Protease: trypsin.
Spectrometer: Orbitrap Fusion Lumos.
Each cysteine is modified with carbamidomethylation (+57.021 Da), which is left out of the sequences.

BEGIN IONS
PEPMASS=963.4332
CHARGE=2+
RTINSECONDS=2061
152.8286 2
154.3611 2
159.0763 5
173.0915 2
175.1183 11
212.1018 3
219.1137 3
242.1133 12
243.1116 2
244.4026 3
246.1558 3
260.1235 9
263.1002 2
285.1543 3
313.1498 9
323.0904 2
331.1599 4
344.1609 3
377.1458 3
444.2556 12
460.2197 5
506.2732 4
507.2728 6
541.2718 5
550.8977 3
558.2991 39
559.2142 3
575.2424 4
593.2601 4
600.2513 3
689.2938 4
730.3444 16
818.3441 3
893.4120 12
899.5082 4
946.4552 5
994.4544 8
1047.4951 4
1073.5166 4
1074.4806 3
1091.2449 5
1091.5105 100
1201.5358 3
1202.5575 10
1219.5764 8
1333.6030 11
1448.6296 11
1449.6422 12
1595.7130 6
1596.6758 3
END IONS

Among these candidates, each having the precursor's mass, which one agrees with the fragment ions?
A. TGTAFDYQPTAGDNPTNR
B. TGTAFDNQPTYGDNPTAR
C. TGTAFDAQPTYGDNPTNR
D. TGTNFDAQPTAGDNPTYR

B, namely TGTAFDNQPTYGDNPTAR.

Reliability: 99%
Peaks accounted for: b2 = 159.0763 | internal TA = 173.0915 | y1 = 175.1183 | internal NP = 212.1018 | internal AF = 219.1137 | b3-H2O = 242.1133 | y2 = 246.1558 | b3 = 260.1235 | internal FD = 263.1002 | b4-H2O = 313.1498 | b4 = 331.1599 | internal FDN = 377.1458 | y4 = 444.2556 | b5-H2O = 460.2197 | y5-NH3 = 541.2718 | y5 = 558.2991 | b6-H2O = 575.2424 | b6 = 593.2601 | b7-H2O = 689.2938 | y7 = 730.3444 | b8-NH3 = 818.3441 | y8 = 893.4120 | y9 = 994.4544 | y10-H2O = 1073.5166 | y10-NH3 = 1074.4806 | y10 = 1091.5105 | y11-NH3 = 1202.5575 | y11 = 1219.5764 | y12 = 1333.6030 | y13 = 1448.6296 | y13 13C = 1449.6422 | y14 = 1595.7130